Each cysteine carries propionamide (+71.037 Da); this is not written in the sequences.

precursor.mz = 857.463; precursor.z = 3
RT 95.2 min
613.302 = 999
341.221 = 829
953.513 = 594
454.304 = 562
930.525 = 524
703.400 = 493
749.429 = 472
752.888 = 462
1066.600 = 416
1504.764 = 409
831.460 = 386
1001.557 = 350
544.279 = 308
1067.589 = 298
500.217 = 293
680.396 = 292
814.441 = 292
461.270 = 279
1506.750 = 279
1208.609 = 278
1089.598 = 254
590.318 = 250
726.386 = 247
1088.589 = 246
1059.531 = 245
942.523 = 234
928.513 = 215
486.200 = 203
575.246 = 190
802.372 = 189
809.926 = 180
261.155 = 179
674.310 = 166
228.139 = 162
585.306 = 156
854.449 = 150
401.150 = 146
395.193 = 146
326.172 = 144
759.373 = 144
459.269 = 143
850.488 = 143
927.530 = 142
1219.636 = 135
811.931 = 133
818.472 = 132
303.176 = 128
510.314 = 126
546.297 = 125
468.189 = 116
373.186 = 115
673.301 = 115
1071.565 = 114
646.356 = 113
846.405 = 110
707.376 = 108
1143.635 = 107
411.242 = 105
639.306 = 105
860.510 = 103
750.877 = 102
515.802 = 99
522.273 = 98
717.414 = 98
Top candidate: VQILPECVLPSTMSAVQLESLNK
Match probability: 0.99
Other contenders: none in contention
PTMs: only the fixed ones | Chemical formula: C112H192N28O36S2 | Intensity explained: 58% | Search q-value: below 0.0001 | Order not shown by the fragments: V1-Q2, P5-E6, P10-T12, S20-L21, N22-K23
Marked peaks:
b2: 228.139
y2: 261.155
b3: 341.221
int. PEC: 401.150
b4: 454.304
y4: 461.270
int. PECV: 500.217
int. PSTMSA: 575.246
y5: 590.318
int. PECVL: 613.302
b6: 680.396
y6: 703.400
y14++: 752.888
y7-NH3: 814.441
y7: 831.460
b7: 854.449
y8: 930.525
b8: 953.513
y9: 1001.557
b9: 1066.600
y10-NH3: 1071.565
y10: 1088.589
y10 isotope: 1089.598
y11: 1219.636
y14: 1504.764

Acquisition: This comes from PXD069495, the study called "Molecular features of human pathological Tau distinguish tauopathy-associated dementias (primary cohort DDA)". This sample is of Homo sapiens origin. Sample conditions: material: cerebral cortex; clinical group: chronic traumatic encephalopathy; extract: sarkosyl-insoluble fraction. Digest: trypsin. Data acquired on timsTOF Pro.